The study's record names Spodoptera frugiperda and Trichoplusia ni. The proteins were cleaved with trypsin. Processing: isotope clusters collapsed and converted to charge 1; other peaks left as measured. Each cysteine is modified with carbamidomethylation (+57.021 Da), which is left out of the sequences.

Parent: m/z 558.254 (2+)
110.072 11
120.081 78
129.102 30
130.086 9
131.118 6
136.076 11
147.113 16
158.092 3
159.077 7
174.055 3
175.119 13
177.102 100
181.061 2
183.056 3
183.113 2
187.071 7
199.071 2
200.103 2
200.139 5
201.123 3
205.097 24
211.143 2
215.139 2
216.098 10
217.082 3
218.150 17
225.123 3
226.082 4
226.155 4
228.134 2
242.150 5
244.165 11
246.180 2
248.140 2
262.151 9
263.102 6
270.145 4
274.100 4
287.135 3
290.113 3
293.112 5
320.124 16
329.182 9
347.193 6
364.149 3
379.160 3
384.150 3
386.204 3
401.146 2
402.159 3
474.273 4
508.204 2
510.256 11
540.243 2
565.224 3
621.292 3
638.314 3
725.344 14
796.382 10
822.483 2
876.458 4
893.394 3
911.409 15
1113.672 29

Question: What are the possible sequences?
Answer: GFDASQYEAK, almost certain, 99%

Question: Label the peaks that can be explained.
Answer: Imm-F = 120.081, y1-18 = 129.102, y1-17 = 130.086, Imm-Y = 136.076, y1 = 147.113, int(AS) = 159.077, a2 = 177.102, int(DA) = 187.071, y2-18 = 200.139, y2-17 = 201.123, b2 = 205.097, int(SQ) = 216.098, y2 = 218.150, int(FD) = 263.102, int(ASQ) = 287.135, int(YE) = 293.112, b3 = 320.124, y3-18 = 329.182, y3 = 347.193, int(YEA) = 364.149, int(SQY) = 379.160, int(DASQ) = 402.159, int(SQYE) = 508.204, y4 = 510.256, y5-17 = 621.292, y5 = 638.314, y6 = 725.344, y7 = 796.382, y8-18 = 893.394, y8 = 911.409

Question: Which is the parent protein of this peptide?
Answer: Prolyl endopeptidase (LOC118272280, A0A9R0EM49, Spodoptera frugiperda), residues 487 to 496; it is shared, with other genes numbering 2.

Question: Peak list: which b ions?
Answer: b2 and b3.

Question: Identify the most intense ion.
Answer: m/z 177.102 is a2: the first 2 residues (GF), charge 1+, minus CO.